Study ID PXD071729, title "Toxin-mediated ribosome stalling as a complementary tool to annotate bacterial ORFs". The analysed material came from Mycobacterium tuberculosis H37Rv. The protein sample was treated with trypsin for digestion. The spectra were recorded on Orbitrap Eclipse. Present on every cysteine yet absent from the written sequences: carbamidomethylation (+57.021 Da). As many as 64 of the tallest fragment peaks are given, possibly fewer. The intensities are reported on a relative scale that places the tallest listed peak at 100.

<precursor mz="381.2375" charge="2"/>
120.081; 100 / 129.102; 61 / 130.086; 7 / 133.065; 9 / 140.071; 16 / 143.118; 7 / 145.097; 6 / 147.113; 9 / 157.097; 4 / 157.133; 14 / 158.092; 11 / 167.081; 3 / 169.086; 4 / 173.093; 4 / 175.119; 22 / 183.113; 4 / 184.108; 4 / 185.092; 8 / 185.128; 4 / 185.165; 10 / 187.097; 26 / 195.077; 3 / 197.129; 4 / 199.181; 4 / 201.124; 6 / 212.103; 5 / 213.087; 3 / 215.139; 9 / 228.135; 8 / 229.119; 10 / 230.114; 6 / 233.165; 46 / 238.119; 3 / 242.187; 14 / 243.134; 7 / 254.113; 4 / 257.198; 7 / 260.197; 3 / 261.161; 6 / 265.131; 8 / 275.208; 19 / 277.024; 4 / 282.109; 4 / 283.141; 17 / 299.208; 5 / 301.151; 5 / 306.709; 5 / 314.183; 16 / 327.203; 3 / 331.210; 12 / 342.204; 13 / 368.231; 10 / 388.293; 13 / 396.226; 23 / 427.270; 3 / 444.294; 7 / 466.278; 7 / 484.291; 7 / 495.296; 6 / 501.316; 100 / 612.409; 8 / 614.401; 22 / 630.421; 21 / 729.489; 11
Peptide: FLGIGVR (very strong, 99%)
Calculated mass: 760.4596 Da
Mass error: +1.2 ppm
Share of listed intensity explained: 52%
Backbone bonds with an ion: 5 of 6
From protein: Medium/long-chain-fatty-acid--[acyl-carrier-protein] ligase MbtM (mbtM, P9WQ41)
Protein positions: 104-110
Taxon: Mycobacterium tuberculosis
Order taken from the database: G5-V6
Labelled peaks: 120.081: immonium F, 129.102: internal GV-CO, 157.097: internal GV, 158.092: y1-NH3, 175.119: y1, 228.135: internal GIG, 233.165: a2, 261.161: b2, 314.183: y3-NH3, 327.203: internal GIGV, 331.210: y3, 427.270: y4-NH3, 444.294: y4, 484.291: y5-NH3, 501.316: y5, 614.401: y6